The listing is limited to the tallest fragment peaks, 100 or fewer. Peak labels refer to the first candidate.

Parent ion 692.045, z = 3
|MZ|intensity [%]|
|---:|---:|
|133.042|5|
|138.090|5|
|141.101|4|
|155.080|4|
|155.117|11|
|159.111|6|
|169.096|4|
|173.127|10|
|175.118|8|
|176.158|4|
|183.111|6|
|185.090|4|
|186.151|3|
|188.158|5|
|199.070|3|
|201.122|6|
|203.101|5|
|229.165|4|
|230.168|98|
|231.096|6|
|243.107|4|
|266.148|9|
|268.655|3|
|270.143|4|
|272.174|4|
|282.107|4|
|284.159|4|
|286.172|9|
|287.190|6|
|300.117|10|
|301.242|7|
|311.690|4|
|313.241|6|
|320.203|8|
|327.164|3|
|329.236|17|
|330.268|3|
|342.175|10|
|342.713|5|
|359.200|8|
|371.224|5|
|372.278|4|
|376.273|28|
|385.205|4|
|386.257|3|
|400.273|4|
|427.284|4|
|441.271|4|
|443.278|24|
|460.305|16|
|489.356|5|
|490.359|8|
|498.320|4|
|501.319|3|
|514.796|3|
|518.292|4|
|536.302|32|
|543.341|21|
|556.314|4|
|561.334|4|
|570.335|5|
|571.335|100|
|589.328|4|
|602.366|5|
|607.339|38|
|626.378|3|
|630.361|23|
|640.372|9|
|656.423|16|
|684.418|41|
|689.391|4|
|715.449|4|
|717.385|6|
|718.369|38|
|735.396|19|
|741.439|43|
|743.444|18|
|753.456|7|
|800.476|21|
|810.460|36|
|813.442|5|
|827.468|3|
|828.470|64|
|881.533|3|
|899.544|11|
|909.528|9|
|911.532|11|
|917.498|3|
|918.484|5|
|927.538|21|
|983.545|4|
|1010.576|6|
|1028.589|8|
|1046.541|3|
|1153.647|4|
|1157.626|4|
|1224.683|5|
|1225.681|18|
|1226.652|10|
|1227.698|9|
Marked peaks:
571.335 b3
230.168 whole tag
828.470 b6
741.439 b5
684.418 b4
607.339 y3
718.369 y4-17
810.460 b6-18
536.302 y2
376.273 y1
443.278 b2
800.476 a6
543.341 a3
927.538 b7
735.396 y4
329.236 b1
656.423 a4
899.544 a7
155.117 int(S[Dehydrated]L-28)
173.127 int(VT-28)
1226.652 b10
300.117 int(TES[Dehydrated])
909.528 b7-18
1028.589 b8
301.242 a1
231.096 int(TE)
183.111 int(S[Dehydrated]L)
201.122 int(VT)
717.385 y4-18
1010.576 b8-18
133.042 imm C(cam)
203.101 int(TE-28)
1157.626 b9
589.328 y3-18
282.107 int(TES[Dehydrated]-18)
518.292 y2-18
243.107 int(NQ)
268.655 y2(2+)
917.498 y6
1046.541 y7
199.070 int(ES[Dehydrated])
Possible peptides: {"[TMT6plex]-VNQIGSVTES[Dehydrated]LQAC[Carbamidomethyl]K[TMT6plex]": "toss-up", "[TMT6plex]-VNQIGSVTES[Dehydrated]IQAC[Carbamidomethyl]K[TMT6plex]": "toss-up"}
These differ only by I and L, which have the same mass.

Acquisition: Proteins were digested with trypsin. The fragmentation method was HCD.